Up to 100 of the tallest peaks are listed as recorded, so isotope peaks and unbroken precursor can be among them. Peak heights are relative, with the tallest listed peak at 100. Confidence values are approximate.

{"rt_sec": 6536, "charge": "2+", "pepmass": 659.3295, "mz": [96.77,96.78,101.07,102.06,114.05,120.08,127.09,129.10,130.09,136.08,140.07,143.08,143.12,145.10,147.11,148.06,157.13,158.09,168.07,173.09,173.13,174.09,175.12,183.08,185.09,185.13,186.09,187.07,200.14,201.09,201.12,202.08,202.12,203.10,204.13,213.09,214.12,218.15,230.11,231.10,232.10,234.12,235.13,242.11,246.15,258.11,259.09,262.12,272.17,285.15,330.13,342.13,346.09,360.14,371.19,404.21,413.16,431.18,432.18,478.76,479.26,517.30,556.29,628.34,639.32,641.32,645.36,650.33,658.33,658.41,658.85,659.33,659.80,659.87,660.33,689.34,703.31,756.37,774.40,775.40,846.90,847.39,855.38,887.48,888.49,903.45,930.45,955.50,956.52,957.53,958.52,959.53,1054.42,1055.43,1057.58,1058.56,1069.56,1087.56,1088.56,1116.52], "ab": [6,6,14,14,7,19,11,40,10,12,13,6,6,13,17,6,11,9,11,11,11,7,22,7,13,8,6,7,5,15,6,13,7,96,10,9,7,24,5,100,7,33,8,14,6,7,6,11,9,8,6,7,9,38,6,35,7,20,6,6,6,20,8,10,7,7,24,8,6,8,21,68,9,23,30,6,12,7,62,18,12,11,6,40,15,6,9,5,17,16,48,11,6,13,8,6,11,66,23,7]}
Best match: TEEALEQLGEAK
Match confidence: near certain
Formula: C55H92N14O23; Precursor mass error: -1.2 ppm; Matched intensity: 61%; Termini: one end was not made by the enzyme
Peaks accounted for: 101.07 = immonium Q; 102.06 = immonium E; 129.10 = y1-H2O; 130.09 = y1-NH3; 147.11 = y1; 157.13 = int. AL-CO; 173.09 = int. EA-CO; 183.08 = int. EA-H2O; 185.13 = int. AL; 187.07 = int. GE; 200.14 = y2-H2O; 201.09 = int. EA; 201.12 = y2-NH3; 203.10 = a2; 213.09 = b2-H2O; 218.15 = y2; 230.11 = int. EQ-CO; 231.10 = b2; 232.10 = b2 isotope; 258.11 = int. EQ; 259.09 = int. EE; 342.13 = b3-H2O; 360.14 = b3; 371.19 = int. LEQ; 404.21 = y4; 413.16 = b4-H2O; 431.18 = b4; 517.30 = y5; 628.34 = y6-NH3; 645.36 = y6; 650.33 = parent-H2O++; 659.33 = parent++; 774.40 = y7; 775.40 = y7 isotope; 887.48 = y8; 888.49 = y8 isotope; 958.52 = y9; 959.53 = y9 isotope; 1069.56 = y10-H2O; 1087.56 = y10; 1088.56 = y10 isotope

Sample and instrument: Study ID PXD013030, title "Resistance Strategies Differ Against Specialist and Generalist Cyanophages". Recorded for this sample: organism: Synechococcus; treatment: cyanophage infection. Cleaved with trypsin. Precursors were fragmented using HCD; instrument: Q Exactive.